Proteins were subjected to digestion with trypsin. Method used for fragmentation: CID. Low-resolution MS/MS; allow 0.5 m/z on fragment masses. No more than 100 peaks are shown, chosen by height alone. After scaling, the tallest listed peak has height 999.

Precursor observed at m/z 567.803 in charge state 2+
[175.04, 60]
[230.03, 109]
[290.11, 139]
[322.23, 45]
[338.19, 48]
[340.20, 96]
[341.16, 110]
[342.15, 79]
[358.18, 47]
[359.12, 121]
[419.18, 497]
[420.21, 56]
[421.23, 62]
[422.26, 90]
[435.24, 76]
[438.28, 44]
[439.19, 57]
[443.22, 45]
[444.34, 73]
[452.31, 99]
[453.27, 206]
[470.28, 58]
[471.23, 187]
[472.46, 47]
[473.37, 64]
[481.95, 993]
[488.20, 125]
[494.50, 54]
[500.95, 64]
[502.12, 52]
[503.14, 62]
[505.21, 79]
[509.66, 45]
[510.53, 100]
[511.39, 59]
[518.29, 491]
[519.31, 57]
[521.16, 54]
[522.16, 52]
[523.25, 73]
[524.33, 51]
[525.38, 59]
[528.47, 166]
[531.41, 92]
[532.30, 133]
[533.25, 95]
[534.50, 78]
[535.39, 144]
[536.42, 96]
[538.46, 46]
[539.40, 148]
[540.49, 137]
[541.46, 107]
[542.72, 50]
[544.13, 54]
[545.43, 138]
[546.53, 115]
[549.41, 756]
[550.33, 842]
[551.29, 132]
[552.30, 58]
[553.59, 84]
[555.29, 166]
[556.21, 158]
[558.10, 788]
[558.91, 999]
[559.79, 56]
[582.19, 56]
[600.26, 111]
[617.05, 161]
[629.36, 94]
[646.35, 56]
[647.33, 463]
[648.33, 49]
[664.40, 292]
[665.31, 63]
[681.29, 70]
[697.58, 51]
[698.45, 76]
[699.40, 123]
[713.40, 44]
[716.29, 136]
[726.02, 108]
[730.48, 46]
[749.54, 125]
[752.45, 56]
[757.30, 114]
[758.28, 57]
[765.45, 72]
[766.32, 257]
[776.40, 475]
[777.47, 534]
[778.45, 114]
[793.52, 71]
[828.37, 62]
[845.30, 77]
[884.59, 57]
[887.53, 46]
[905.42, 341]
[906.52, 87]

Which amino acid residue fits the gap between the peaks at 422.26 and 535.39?
The step is 113.13; leucine or isoleucine (L/I) has residue mass 113.08 and matches it.

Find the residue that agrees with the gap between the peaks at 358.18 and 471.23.
A residue mass of 113.08, that of leucine or isoleucine (L/I), matches the observed gap of 113.05.

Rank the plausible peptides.
GDGKIELSSTK (confidence 0.99)

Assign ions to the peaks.
b3 (230.03) | b4-H2O (340.20) | b4-NH3 (341.16) | b4 (358.18) | y4 (422.26) | b5-H2O or y8(2+) (453.27) | b5 (471.23) | y9(2+) (481.95) | y5-NH3 (518.29) | y5-NH3 isotope (519.31) | y5 (535.39) | y10(2+) (539.40) | precursor-H2O(2+) (558.91) | b6 (600.26) | y6-H2O (646.35) | y6-NH3 (647.33) | y6-NH3 isotope (648.33) | y6 (664.40) | y6 isotope (665.31) | b7 (713.40) | y7 (777.47) | y7 isotope (778.45) | y8 (905.42) | y8 isotope (906.52)

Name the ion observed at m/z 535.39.
The peak at m/z 535.39 comes from y5, that is, the last 5 residues (LSSTK), charge 1+.

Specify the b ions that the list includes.
b3, b4, b5, b6 and b7.